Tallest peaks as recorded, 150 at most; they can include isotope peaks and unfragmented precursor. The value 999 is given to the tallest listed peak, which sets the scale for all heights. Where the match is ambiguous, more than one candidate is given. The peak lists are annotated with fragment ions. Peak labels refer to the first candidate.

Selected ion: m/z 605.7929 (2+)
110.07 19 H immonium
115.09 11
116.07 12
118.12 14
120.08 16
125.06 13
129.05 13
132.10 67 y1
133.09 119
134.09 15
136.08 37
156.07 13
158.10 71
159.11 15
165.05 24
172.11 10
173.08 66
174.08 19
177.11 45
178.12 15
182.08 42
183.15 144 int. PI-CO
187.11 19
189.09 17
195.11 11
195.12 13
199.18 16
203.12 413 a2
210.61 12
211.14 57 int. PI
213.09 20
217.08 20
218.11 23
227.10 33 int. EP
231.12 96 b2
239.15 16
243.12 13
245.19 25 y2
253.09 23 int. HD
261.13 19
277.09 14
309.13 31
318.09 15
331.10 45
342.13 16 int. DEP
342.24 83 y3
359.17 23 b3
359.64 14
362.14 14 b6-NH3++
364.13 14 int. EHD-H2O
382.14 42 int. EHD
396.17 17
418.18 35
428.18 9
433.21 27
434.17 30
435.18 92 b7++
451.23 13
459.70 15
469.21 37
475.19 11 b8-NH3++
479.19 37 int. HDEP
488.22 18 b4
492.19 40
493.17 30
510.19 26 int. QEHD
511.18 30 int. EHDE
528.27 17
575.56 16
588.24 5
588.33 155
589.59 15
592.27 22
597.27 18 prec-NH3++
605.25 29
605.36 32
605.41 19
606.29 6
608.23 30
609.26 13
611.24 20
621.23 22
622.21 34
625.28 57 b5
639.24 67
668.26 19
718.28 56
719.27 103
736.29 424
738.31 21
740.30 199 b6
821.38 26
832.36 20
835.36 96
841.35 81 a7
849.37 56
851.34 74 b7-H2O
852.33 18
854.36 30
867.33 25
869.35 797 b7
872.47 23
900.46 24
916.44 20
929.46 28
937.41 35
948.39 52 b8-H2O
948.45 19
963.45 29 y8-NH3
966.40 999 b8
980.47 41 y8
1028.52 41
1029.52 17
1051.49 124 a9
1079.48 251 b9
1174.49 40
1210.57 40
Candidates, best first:
1) MVQEHDEPIL (confident, 99%)
Modifications: none
Mass error: +1.1 ppm
Cleavages seen: 8 of 9
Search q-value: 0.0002
Protein match: Nucleosome assembly protein 1-like 1 (NAP1L1, P55209)
Organism: Homo sapiens
Neutral mass: 1209.571 Da
Stretches of unproven order: M1-V2

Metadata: The specimen is from Homo sapiens. Conditions of this sample: material: primary tumor tissue (rectum); clinical group: rectum adenocarcinoma; extract: HLA class I peptides (W6/32 immunoprecipitation). The samples were not digested with a protease. Instrument of acquisition: Orbitrap Ascend.